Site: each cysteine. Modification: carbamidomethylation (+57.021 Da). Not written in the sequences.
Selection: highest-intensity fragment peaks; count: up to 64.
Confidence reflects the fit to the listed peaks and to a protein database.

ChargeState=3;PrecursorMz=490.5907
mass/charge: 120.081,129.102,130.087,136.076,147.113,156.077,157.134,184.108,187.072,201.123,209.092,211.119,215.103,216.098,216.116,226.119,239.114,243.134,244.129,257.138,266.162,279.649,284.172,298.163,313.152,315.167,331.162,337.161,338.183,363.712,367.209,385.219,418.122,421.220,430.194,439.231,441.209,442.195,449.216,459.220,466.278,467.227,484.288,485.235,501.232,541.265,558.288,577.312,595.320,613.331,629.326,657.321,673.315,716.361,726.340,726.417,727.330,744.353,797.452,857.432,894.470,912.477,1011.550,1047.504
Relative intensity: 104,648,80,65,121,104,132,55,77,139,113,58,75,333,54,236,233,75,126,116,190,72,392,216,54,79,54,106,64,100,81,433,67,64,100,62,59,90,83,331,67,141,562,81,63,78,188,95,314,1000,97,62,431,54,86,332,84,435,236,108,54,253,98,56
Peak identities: 147.113 is y1 +K; 284.172 is y2 +H; 385.219 is y3 +T; 484.288 is y4 +V; 613.331 is y5 +E; 726.417 is y6 +L; 363.712 is y6^2; 797.452 is y7 +A; 912.477 is y8 +D; 1011.550 is y9 +V; 244.129 is b2 +DK; 331.162 is b3 +S; 459.220 is b4 +Q; 558.288 is b5 +V; 279.649 is b5^2; 673.315 is b6 +D; 337.161 is b6^2; 744.353 is b7 +A; 857.432 is b8 +L; 129.102 is y1-H2O; 130.087 is y1-NH3; 266.162 is y2-H2O; 367.209 is y3-H2O; 184.108 is y3-H2O^2; 466.278 is y4-H2O; 595.320 is y5-H2O; 298.163 is y5-H2O^2; 894.470 is y8-H2O; 226.119 is b2-H2O; 313.152 is b3-H2O; 441.209 is b4-H2O; 442.195 is b4-NH3; 541.265 is b5-NH3; 726.340 is b7-H2O; 727.330 is b7-NH3; 485.235 is b9-NH3^2; 716.361 is a7; 187.072 is int(DA); 201.123 is int(VT); 211.119 is int(TH-CO); 215.103 is int(VD); 216.098 is int(SQ); 239.114 is int(TH); 243.134 is int(LE); 315.167 is int(SQV); 338.183 is int(VTH); 430.194 is int(SQVD); 467.227 is int(EVTH)
Call: DKSQVDALEVTHK, very strong
Modifications: none; Calculated monoisotopic mass: 1468.7522 Da; Precursor error: -1.3 ppm; Share of listed intensity explained: 87%; Backbone bonds with an ion: 11 of 12; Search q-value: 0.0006; Species: Trichoplusia ni; Cleavage: one end was not made by the enzyme

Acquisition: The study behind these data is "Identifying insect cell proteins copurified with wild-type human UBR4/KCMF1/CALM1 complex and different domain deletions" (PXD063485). Biological source: Trichoplusia ni. Recorded for this sample: strain: High Five cells; material: purified recombinant human UBR4/KCMF1/CALM1 complex with copurified insect proteins; extract: HisTrap affinity and size-exclusion purification. Protease used: Asp-N. MS2 spectra: HCD, acquired on Orbitrap Exploris 480.